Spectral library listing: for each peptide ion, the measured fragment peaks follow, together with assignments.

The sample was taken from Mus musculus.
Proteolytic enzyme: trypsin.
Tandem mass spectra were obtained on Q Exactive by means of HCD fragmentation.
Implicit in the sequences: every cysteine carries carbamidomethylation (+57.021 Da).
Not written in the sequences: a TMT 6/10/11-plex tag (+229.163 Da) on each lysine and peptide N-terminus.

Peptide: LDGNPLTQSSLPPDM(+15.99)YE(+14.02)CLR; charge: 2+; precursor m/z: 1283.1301
[110.072, 17], [116.071, 10], [120.081, 3]
[136.076, 9] (immonium Y), [138.055, 9], [144.066, 3]
[158.093, 7] (y_1-NH3), [167.082, 3], [173.150, 3]
[175.119, 27] (y_1), [175.156, 2], [176.160, 7]
[183.149, 3] (int(PL-CO)), [186.153, 3], [188.160, 13]
[195.077, 3], [211.144, 2] (int(PL)), [213.087, 6] (int(PD))
[230.170, 100] (cleaved tag), [235.119, 3], [246.128, 3]
[247.197, 2], [282.108, 3], [288.204, 6] (y_2)
[294.181, 5], [296.125, 3], [310.140, 11] (int(PPD))
[315.260, 21] (a_1), [343.254, 26] (b_1), [344.214, 7]
[360.281, 8], [376.276, 30], [386.297, 3]
[387.256, 3], [393.178, 6], [397.173, 3]
[415.252, 3], [448.233, 6] (y_3), [458.282, 99] (b_2)
[468.247, 6], [473.255, 10], [478.229, 3]
[485.272, 6], [491.246, 25], [502.247, 13]
[515.303, 20] (b_3), [518.258, 2], [538.783, 2]
[547.789, 2], [548.291, 3], [584.323, 13]
[591.292, 2] (y_4), [601.352, 33] (a_4), [602.300, 11]
[611.819, 7], [612.318, 16] (b_4-NH3), [613.312, 3]
[617.330, 6], [628.341, 3], [629.346, 78] (b_4)
[647.336, 2], [707.357, 3], [715.382, 3]
[717.474, 2], [726.401, 17] (b_5), [811.487, 8] (a_6)
[820.370, 2], [822.466, 3], [837.394, 61] (y_6-CH4SO)
[839.483, 17] (b_6), [844.428, 15], [896.510, 2]
[901.391, 3] (y_6), [922.516, 6] (b_7-H2O), [935.396, 2]
[940.529, 7] (b_7), [957.557, 3], [960.597, 2]
[981.479, 3], [1049.472, 6] (y_8-CH4SO), [1050.577, 3] (b_8-H2O)
[1051.579, 3] (b_8-H2O 13C), [1056.072, 10], [1068.589, 6] (b_8)
[1129.496, 3], [1130.511, 3], [1146.525, 26] (y_9-CH4SO)
[1155.627, 3] (b_9), [1210.518, 6] (y_9), [1224.643, 11] (b_10-H2O)
[1242.644, 6] (b_10), [1251.632, 4], [1259.609, 3] (y_10-CH4SO)
[1260.611, 3] (y_10-CH4SO 13C), [1337.724, 8] (b_11-H2O), [1347.649, 5]
[1356.747, 3], [1434.676, 7], [1518.856, 3]
[1873.918, 3]
Confidence: strong, 90%